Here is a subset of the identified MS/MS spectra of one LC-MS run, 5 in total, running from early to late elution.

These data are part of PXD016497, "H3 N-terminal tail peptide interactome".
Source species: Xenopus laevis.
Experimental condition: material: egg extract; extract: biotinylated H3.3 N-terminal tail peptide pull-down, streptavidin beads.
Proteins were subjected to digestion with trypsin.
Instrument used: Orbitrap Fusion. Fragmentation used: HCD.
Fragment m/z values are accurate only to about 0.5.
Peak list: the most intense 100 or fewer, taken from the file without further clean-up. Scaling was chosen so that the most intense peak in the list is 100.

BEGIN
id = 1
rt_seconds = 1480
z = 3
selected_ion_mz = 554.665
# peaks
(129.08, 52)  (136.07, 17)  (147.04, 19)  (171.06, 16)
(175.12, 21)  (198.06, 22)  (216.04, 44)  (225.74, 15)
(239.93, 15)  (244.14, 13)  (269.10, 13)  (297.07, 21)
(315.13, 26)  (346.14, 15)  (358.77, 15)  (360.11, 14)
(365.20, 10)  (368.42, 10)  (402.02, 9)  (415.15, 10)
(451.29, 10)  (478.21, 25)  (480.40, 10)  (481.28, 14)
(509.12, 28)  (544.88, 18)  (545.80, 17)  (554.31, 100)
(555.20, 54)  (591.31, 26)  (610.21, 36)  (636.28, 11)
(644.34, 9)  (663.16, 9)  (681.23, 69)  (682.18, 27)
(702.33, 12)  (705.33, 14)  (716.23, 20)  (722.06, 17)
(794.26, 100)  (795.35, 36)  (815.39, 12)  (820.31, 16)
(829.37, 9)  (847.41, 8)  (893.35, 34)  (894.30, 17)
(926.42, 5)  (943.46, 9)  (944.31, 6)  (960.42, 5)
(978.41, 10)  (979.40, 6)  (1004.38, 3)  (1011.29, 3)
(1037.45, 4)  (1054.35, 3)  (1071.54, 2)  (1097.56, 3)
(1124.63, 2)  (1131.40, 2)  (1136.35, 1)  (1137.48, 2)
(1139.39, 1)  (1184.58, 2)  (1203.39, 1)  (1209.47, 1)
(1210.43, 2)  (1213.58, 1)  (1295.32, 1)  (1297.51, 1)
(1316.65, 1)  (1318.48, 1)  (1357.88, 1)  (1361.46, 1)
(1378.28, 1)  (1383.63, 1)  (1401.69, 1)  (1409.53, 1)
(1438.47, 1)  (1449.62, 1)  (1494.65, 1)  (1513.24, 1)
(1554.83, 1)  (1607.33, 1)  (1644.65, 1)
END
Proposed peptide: RHAILQQLENIKAK
Certainty: high
Also possible: n/a
Explained intensity: 23%; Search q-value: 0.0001
What each peak is:
147.04  y1
346.14  y3
702.33  y6
815.39  y7
943.46  y8
365.20  b3
478.21  b4
239.93  b4++
591.31  b5
360.11  b6++
847.41  b7
960.42  b8
481.28  b8++
402.02  b10+++
1316.65  b11
926.42  y8-NH3
829.37  b7-H2O
415.15  b7-H2O++
129.08  a1 or y1-H2O
944.31  y8 isotope

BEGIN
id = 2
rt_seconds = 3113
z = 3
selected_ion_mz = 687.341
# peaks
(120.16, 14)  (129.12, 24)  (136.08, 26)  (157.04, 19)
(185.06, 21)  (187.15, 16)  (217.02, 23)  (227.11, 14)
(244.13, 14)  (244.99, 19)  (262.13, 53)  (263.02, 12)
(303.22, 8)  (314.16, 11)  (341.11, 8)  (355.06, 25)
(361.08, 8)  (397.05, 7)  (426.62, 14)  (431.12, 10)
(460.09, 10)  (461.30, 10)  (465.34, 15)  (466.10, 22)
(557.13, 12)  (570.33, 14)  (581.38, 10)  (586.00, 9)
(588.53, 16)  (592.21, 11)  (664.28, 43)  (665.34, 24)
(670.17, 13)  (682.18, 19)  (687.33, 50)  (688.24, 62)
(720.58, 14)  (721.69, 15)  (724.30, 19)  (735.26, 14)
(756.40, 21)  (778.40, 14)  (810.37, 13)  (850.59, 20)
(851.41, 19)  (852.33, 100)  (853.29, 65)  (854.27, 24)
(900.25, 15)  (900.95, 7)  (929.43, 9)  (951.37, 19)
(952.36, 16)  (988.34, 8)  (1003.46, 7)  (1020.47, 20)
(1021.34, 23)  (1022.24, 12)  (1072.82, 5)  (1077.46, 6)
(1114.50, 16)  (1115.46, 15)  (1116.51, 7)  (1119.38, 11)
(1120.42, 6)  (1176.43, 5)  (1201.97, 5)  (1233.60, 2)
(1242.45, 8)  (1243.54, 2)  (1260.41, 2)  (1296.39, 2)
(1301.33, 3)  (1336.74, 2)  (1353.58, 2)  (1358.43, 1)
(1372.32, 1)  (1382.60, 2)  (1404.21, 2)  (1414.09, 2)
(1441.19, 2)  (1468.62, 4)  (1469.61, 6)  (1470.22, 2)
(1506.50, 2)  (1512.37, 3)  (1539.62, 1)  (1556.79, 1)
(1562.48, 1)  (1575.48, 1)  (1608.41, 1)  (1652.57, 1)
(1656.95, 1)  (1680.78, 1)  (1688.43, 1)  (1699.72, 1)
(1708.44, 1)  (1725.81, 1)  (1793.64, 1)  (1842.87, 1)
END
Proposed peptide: FNVSGSPEQYVPYSTTRK
Certainty: high
Also possible: n/a
Explained intensity: 34%; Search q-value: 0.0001; From protein: NADH dehydrogenase [ubiquinone] 1 alpha subcomplex subunit 12 (XELAEV_18021220mg, A0A974DAY5)
What each peak is:
303.22  y2
852.33  y7
426.62  y7++
951.37  y8
1114.50  y9
1242.45  y10
1699.72  y15
850.59  y15++
900.25  y16++
262.13  b2
361.08  b3
129.12  y1-H2O
244.99  b2-NH3
431.12  b4-NH3
592.21  y5 or b6
735.26  y12++ or b13++
778.40  y13++ or b14++
136.08  imm Y
853.29  y7 isotope
1243.54  y10 isotope

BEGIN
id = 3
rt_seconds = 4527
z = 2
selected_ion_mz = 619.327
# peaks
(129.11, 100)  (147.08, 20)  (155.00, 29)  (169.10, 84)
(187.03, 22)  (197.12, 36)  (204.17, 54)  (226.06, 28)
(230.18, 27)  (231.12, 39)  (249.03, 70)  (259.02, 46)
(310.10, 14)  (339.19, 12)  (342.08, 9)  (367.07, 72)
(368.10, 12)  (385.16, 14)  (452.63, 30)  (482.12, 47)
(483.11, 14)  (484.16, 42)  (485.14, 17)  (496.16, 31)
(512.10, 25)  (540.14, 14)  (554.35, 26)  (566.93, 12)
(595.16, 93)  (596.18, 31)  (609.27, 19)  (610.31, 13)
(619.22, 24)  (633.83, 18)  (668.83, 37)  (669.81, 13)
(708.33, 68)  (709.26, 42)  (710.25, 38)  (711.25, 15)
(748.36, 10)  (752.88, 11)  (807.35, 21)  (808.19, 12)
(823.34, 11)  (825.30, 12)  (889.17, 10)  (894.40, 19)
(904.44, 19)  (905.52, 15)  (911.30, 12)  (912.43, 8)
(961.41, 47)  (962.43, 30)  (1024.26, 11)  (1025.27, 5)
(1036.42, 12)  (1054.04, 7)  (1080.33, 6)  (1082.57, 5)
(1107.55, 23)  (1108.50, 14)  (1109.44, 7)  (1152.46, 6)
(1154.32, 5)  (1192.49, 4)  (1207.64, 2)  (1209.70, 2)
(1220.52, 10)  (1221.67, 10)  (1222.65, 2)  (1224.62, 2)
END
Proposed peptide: EFGPVIIDYGK
Certainty: high
Also possible: n/a
Explained intensity: 44%; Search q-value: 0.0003
What each peak is:
147.08  y1
204.17  y2
367.07  y3
482.12  y4
595.16  y5
708.33  y6
807.35  y7
904.44  y8
452.63  y8++
961.41  y9
1108.50  y10
187.03  y2-NH3
259.02  b2-H2O
512.10  b5-H2O
249.03  a2
368.10  y3 isotope
483.11  y4 isotope
596.18  y5 isotope
808.19  y7 isotope
962.43  y9 isotope
1109.44  y10 isotope

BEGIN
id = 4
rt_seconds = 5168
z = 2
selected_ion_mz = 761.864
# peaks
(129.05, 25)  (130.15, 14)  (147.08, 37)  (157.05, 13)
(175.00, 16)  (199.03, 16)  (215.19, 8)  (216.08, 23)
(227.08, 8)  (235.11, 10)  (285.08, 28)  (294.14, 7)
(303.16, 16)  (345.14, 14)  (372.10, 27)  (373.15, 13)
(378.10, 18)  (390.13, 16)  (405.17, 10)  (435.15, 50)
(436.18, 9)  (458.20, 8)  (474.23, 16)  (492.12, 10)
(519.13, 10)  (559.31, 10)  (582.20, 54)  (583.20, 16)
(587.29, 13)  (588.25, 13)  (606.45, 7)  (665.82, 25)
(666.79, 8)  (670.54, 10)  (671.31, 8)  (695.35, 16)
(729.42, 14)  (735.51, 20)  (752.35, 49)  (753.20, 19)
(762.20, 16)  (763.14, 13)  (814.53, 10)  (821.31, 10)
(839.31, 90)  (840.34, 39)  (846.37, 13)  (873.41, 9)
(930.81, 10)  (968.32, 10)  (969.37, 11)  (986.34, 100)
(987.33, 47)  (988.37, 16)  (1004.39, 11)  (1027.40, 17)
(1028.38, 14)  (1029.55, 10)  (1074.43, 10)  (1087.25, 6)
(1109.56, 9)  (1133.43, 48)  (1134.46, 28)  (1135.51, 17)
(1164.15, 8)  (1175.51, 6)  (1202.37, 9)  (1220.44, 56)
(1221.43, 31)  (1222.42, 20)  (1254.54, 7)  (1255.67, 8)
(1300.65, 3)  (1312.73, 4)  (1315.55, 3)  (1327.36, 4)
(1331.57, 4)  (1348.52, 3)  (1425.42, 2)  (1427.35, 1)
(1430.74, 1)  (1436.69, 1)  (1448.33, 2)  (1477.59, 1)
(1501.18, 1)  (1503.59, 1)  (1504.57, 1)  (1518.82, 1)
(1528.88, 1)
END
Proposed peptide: SSQSFFSGLFGGSSK
Certainty: high
Also possible: n/a
Explained intensity: 62%; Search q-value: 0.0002
What each peak is:
378.10  y4
435.15  y5
582.20  y6
695.35  y7
752.35  y8
839.31  y9
986.34  y10
1133.43  y11
1220.44  y12
175.00  b2
390.13  b4
1202.37  b12
129.05  y1-H2O
216.08  y2-H2O
821.31  y9-H2O
969.37  y10-NH3
1331.57  y13-NH3
157.05  b2-H2O
285.08  b3-H2O
372.10  b4-H2O
519.13  b5-H2O
147.08  y1 or a2
303.16  b3 or y3-H2O
436.18  y5 isotope
583.20  y6 isotope
840.34  y9 isotope
987.33  y10 isotope
1134.46  y11 isotope
1221.43  y12 isotope

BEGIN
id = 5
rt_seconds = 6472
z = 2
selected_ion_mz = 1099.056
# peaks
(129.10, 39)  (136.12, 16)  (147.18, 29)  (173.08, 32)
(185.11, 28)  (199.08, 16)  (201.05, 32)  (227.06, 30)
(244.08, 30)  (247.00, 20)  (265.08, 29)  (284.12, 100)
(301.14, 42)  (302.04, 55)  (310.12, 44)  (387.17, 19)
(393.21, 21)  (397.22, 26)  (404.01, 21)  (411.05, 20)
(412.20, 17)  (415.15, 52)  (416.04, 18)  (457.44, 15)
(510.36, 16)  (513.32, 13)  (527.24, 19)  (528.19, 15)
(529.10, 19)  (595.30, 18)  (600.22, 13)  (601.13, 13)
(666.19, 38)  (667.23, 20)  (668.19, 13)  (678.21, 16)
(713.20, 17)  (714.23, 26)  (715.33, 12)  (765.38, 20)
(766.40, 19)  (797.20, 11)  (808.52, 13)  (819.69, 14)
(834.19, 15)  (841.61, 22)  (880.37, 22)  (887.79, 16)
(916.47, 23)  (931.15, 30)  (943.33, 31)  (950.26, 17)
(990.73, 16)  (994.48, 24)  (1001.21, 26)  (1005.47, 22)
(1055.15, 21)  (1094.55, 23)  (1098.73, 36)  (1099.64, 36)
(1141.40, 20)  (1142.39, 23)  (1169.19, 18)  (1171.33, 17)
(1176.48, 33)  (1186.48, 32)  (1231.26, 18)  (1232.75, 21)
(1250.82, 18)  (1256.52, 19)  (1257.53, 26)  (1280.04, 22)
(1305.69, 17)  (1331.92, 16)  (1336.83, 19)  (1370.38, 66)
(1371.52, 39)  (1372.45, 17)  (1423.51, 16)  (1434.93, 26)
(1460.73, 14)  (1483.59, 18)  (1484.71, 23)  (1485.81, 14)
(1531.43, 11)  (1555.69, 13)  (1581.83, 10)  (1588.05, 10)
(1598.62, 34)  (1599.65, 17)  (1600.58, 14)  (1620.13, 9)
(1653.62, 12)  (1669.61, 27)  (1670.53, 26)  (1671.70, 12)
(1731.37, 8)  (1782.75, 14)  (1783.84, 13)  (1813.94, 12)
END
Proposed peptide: TTVLLADINDFNDVNEIYK
Certainty: high
Also possible: n/a
Explained intensity: 38%; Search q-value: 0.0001; From protein: 2-iminobutanoate/2-iminopropanoate deaminase (rida.L, Q6NTT0)
What each peak is:
310.12  y2
666.19  y5
765.38  y6
880.37  y7
994.48  y8
1141.40  y9
1256.52  y10
1370.38  y11
1483.59  y12
1598.62  y13
1669.61  y14
1782.75  y15
302.04  b3
415.15  b4
528.19  b5
714.23  b7
129.10  y1-H2O
284.12  b3-H2O
397.22  b4-H2O
1186.48  b11-NH3
387.17  a4
416.04  b4 isotope
667.23  y5 isotope
715.33  b7 isotope
1371.52  y11 isotope
1599.65  y13 isotope
1670.53  y14 isotope
1783.84  y15 isotope